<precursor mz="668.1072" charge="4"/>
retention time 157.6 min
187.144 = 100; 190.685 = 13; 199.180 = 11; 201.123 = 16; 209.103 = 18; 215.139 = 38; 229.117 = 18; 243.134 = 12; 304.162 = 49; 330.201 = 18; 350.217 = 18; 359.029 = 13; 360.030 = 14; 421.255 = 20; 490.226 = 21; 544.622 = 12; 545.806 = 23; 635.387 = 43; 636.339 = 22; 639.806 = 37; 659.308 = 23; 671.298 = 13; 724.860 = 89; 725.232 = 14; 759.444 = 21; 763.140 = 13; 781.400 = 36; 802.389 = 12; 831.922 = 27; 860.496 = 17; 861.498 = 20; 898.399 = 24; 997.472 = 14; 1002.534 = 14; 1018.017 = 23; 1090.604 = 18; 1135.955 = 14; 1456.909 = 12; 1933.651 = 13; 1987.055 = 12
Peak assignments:
  304.162 y2
  490.226 y4
  639.806 y11 2+
  724.860 y13 2+
  781.400 y14 2+
  831.922 y15 2+
  1018.017 y18 2+
  215.139 b2
  635.387 b6
  860.496 b8
  1090.604 b20 2+
  898.399 y8-NH3
  997.472 y9-NH3
  659.308 y12-H2O 2+
  545.806 b10-H2O 2+
  187.144 a2
  209.103 internal HA
  350.217 internal VLH
  421.255 internal VLHA
Best hit: TLVLHAPQFTLIGTYVPRGDGEER, 90%
Modifications: none; Molecular formula: C120H189N33O36; Monoisotopic mass: 2668.3973 Da; Precursor error: +0.9 ppm; Backbone bonds with an ion: 9 of 23; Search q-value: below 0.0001; Organism: Chlorobaculum tepidum; Precursor neutral mass: 2668.400 Da

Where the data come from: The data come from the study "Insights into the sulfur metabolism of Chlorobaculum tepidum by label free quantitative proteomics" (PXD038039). Organism: Chlorobaculum tepidum TLS. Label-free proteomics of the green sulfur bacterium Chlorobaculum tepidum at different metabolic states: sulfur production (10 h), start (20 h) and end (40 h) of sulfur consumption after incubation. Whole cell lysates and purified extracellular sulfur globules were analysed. Cleavage enzyme: trypsin. Fragmentation | HCD.